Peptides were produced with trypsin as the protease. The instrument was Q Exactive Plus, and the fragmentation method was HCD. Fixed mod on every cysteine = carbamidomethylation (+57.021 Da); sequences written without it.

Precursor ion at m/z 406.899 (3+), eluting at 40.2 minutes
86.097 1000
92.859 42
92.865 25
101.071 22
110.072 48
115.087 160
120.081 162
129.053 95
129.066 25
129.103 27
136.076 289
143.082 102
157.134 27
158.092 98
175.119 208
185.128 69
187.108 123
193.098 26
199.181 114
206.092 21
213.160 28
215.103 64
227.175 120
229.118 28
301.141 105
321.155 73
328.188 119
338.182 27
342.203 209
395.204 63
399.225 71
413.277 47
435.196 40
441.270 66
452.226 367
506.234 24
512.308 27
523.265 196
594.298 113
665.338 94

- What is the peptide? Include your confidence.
  #1 ILDVIAAAGGYR: firm, 99%

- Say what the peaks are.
  175.12 is y1, 338.18 is y2, 395.20 is y3, 452.23 is y4, 523.27 is y5, 594.30 is y6, 665.34 is y7, 227.18 is b2, 342.20 is b3, 441.27 is b4, 158.09 is y1-NH3, 321.16 is y2-NH3, 435.20 is y4-NH3, 506.23 is y5-NH3, 199.18 is a2, 413.28 is a4, 101.07 is internal-AG-CO, 115.09 is internal-AA-CO, 129.07 is internal-AG, 143.08 is internal-AA, 157.13 is internal-IA-CO, 185.13 is internal-IA, 187.11 is internal-DV-CO, 213.16 is internal-VI, 215.10 is internal-DV, 229.12 is internal-LD, 328.19 is internal-LDV, 399.23 is internal-DVIA, 86.10 is Imm-L/I, 136.08 is Imm-Y